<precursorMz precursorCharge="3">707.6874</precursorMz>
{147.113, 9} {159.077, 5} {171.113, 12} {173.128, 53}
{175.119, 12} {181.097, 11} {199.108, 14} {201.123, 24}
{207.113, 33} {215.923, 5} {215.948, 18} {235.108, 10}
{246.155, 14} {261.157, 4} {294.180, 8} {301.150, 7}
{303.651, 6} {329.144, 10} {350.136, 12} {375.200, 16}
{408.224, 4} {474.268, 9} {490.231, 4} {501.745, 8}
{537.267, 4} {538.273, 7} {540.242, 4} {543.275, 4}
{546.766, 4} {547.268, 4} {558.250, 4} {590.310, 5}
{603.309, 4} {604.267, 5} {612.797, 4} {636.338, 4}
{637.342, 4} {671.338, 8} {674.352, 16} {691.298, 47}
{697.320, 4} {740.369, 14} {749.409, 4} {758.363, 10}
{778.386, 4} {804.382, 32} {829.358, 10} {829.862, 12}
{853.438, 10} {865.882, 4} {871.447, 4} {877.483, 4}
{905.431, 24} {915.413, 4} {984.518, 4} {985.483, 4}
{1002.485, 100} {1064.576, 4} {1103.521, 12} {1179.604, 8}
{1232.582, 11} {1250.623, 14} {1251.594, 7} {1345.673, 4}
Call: TITGANGGVVFTPTISNDEAR picked at isotope +1
Posterior probability: 0.90
Mods: none | Molecular formula: C90H146N26O33 | Calculated mass: 2119.0546 Da | Intensity explained: 56% | Cleavages seen: 10 of 20
Labelled peaks:
mz,ion
159.08,internal TG
171.11,internal TP-CO
173.13,internal IS-CO
175.12,y1
181.10,internal TP-H2O
199.11,internal TP
201.12,internal IS
246.16,y2
375.20,y3
490.23,y4
501.75,y9(2+)
604.27,y5
691.30,y6
804.38,y7
853.44,b10-NH3
905.43,y8
1002.49,y9
1103.52,y10
1232.58,y11-H2O

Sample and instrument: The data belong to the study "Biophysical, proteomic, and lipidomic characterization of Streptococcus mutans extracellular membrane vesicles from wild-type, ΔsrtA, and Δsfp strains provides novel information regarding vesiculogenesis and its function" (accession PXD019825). The sample analysed here came from Streptococcus mutans serotype C. The sample: material: cytoplasmic membrane; medium: Terleckyj defined medium; genotype: srtA deletion. The peptides come from proteins digested with trypsin. The instrument in this experiment was Q Exactive HF.